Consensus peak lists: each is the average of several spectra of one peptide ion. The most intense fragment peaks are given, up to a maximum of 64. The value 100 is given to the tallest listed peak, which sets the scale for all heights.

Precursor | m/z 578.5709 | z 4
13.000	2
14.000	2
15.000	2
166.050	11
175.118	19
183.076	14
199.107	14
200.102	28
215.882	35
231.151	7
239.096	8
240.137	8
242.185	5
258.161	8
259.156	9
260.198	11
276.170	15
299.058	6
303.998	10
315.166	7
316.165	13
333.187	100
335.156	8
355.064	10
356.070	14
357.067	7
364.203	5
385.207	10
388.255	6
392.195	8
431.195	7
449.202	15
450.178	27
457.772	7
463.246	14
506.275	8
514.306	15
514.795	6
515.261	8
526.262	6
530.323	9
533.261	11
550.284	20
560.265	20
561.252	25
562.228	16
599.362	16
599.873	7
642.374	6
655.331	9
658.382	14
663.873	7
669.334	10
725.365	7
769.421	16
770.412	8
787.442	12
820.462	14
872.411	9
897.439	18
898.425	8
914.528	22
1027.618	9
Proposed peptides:
* AQESQKAELEGIIKQQAAQLK (99%)
Bonds covered: 11 of 20
Source protein: Protein HemX (hemX, P09127)
Peak identities: y2 (260.198) | y3 (388.255) | y5 (530.323) | y6 (658.382) | y8 (914.528) | y8++ (457.772) | y9 (1027.618) | y9++ (514.306) | y11++ (599.362) | y12++ (663.873) | y15++ (820.462) | b2 (200.102) | b8 (872.411) | y2-H2O (242.185) | y7-NH3 (769.421) | y7-NH3++ (385.207) | b2-NH3 (183.076) | b7-H2O (725.365) | y11++ isotope (599.873) | y7-NH3 isotope (770.412)

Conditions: The biological source of the sample is Escherichia coli. Ions fragmented via HCD.